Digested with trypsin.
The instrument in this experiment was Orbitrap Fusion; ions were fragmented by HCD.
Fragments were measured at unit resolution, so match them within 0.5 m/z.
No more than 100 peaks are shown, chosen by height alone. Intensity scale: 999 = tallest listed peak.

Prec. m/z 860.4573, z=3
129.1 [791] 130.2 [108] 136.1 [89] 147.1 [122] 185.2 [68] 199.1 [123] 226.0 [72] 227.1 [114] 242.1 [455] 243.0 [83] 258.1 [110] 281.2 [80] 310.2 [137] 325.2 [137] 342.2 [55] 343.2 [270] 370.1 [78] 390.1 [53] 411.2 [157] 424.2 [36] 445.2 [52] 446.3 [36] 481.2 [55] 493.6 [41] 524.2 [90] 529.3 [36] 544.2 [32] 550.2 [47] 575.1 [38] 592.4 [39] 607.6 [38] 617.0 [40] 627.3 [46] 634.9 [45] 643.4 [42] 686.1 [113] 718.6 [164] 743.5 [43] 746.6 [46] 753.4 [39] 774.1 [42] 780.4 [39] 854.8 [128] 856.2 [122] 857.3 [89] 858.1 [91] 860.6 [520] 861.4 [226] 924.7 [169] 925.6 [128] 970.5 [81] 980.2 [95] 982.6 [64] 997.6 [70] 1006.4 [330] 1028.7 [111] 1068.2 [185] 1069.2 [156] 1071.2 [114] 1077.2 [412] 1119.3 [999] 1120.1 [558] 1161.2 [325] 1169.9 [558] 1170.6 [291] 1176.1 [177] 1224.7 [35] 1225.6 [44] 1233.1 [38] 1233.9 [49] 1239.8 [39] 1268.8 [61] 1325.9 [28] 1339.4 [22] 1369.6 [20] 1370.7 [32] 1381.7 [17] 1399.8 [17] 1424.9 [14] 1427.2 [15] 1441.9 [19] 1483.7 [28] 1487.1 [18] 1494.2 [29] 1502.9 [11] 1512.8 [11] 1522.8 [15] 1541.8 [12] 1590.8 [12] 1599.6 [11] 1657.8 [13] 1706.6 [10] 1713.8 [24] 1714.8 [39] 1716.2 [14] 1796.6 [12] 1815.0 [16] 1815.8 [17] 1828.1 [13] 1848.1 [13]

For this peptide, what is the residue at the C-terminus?
Lysine, written K.

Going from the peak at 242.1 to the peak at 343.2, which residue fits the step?
The gap equals 101.1 and corresponds to threonine (T), which has a residue mass of 101.0.

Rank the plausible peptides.
LKTPEYPNGREIIVICNDITYK
Chance of being right: 99%

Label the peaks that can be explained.
129.1 -> y1-H2O, 136.1 -> Imm-Y, 147.1 -> y1, 242.1 -> b2, 310.2 -> y2, 325.2 -> b3-H2O, 343.2 -> b3, 411.2 -> y3, 524.2 -> y4, 643.4 -> b11(2+), 686.1 -> b18(3+), 753.4 -> y6, 780.4 -> y20(3+), 856.2 -> y7, 924.7 -> y16(2+), 1006.4 -> y17(2+), 1028.7 -> b18(2+), 1119.3 -> y19(2+), 1169.9 -> y20(2+), 1224.7 -> y21-H2O(2+)

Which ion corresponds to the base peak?
The peak at m/z 1119.3 is assigned to y19(2+), which represents the last 19 residues (PEYPNGREIIVICNDITYK), charge 2+.

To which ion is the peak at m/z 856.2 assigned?
Peak m/z 856.2 -> y7: the last 7 residues (CNDITYK), charge 1+.

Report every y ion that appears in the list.
y1, y2, y3, y4, y6, y7, y16, y17, y19 and y20.